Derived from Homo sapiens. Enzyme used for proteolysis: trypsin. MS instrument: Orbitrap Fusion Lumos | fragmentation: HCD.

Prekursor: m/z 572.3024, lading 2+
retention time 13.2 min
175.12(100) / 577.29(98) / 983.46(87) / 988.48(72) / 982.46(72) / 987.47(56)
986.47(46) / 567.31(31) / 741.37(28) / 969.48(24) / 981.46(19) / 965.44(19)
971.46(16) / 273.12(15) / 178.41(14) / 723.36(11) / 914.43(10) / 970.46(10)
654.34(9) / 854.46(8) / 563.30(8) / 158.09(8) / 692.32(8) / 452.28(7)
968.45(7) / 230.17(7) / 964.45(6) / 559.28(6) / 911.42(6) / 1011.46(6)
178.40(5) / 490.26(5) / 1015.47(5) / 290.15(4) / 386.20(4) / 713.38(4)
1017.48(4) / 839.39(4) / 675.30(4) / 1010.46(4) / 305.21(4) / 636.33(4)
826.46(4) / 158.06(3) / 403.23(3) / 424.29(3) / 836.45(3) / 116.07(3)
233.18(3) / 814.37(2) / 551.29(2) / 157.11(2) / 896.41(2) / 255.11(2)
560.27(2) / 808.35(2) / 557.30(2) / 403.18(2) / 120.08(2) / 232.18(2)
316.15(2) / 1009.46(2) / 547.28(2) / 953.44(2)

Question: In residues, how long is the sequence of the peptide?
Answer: Peptide length = 7 residues.

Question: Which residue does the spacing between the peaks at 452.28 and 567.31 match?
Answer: With a residue mass of 115.03, aspartate (D) matches the gap of 115.03.

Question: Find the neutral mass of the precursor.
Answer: 1142.590 Da, obtained as 2 × (m/z − 1.00728).

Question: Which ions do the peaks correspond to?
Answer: y1 (175.12) | y5 (577.29) | b2 (567.31) | b4 (741.37) | b6 (969.48) | y2-NH3 (273.12) | b4-H2O (723.36) | b3 (654.34) | b5 (854.46) | parent-H2O^2 (563.30) | y1-NH3 (158.09) | y6 (692.32) | b1 (452.28) | y5-H2O (559.28) | y4 (490.26) | y2 (290.15) | y3-NH3 (386.20) | a4 (713.38) | y6-NH3 (675.30) | cleaved tag (305.21) | b3-H2O (636.33) | a5 (826.46) | y3 (403.23) | a1 (424.29) | b5-H2O (836.45) | y1-H2O (157.11) | y5-NH3 (560.27) | int. DSSL (403.18) | imm(F) (120.08) | int. SLD (316.15)

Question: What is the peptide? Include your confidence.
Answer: (tmtpro)-FDSSLDR (99%)

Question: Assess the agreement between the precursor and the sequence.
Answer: m/z (calc) = 572.3019; error = +0.9 ppm.